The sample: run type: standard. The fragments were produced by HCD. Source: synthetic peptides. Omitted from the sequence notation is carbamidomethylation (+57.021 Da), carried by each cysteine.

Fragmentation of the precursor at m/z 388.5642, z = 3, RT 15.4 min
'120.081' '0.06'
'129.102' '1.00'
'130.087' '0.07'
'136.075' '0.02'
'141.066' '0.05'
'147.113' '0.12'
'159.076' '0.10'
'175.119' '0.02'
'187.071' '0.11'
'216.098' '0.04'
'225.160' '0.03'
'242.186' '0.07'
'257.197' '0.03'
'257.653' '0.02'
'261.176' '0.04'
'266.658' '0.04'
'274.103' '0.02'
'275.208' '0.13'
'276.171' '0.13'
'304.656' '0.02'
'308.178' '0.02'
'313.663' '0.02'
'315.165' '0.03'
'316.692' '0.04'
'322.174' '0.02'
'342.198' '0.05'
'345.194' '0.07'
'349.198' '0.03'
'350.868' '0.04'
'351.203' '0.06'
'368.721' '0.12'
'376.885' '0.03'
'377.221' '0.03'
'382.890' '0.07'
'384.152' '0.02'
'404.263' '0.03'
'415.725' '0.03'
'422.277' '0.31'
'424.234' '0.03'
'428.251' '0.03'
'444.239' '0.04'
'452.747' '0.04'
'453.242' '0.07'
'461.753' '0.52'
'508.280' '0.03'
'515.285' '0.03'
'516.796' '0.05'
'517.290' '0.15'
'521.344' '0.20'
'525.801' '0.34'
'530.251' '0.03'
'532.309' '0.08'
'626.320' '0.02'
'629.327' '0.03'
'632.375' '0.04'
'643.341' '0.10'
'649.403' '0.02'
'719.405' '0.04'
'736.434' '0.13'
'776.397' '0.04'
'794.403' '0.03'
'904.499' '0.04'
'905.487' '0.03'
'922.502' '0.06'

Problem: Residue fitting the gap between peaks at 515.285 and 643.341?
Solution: Observed difference: 128.056. Matching residue: glutamine (Q). Residue mass: 128.059.

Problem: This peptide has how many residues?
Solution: 10 amino acid residues.

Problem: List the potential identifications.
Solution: LKGESQVFKK
Match confidence: very strong, 99%

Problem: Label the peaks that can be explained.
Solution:
- y1, 147.113
- y2, 275.208
- y3, 422.277
- y4, 521.344
- y4^2+, 261.176
- y5, 649.403
- y6, 736.434
- y6^2+, 368.721
- y8, 922.502
- y8^2+, 461.753
- y9^2+, 525.801
- y9^3+, 350.868
- b2, 242.186
- b4, 428.251
- b5, 515.285
- b6, 643.341
- b6^2+, 322.174
- y1-H2O, 129.102
- y1-NH3, 130.087
- y2-H2O, 257.197
- y3-H2O, 404.263
- y5-NH3, 632.375
- y5-NH3^2+, 316.692
- y6-NH3, 719.405
- y7-H2O^2+, 424.234
- y8-H2O^2+, 452.747
- y8-NH3^2+, 453.242
- y9-H2O^2+, 516.796
- y9-NH3^2+, 517.290
- b2-NH3, 225.160
- b6-NH3, 626.320
- b6-NH3^2+, 313.663
- precursor-NH3^3+, 382.890
- int(GE-CO), 159.076
- int(GE), 187.071
- int(SQ), 216.098
- int(GES), 274.103
- int(FK), 276.171
- int(KGE), 315.165
- imm. F, 120.081